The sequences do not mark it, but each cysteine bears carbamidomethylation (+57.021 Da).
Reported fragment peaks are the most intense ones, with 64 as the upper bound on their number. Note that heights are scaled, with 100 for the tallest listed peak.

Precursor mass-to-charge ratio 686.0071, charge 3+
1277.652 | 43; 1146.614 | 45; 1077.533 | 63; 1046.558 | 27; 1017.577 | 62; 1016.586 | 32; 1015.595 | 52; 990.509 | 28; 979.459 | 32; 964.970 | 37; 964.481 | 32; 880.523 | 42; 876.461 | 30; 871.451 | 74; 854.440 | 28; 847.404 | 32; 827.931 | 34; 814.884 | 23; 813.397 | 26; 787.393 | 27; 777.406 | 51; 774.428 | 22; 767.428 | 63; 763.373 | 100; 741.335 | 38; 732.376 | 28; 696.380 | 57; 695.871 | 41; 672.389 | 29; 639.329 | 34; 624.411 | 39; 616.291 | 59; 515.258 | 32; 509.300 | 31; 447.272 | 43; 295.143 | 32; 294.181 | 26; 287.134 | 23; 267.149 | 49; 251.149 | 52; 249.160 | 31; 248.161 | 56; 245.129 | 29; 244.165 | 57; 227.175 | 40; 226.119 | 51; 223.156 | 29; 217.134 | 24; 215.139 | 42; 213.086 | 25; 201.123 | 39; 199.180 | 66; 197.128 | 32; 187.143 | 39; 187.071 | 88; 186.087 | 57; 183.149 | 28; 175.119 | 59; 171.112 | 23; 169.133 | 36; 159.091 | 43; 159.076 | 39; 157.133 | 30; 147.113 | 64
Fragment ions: y1 147.113, y2 248.161, y6 696.380, y7 767.428, y8 880.523, y9 1017.577, y9²⁺ 509.300, y10 1146.614, y11 1277.652, y11²⁺ 639.329, y12²⁺ 695.871, y13²⁺ 777.406, y14²⁺ 827.931, y15²⁺ 871.451, y17²⁺ 964.481, b3 186.087
Ranking:
1. GAGESTYLMEHLATFTVTK [99%]
Bond coverage: 14 of 18
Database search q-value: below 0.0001
Neutral mass: 2054.999 Da

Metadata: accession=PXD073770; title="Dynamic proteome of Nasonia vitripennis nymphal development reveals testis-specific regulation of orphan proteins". The sample originates from Nasonia vitripennis. Proteins were subjected to digestion with trypsin. Which instrument? Q Exactive HF.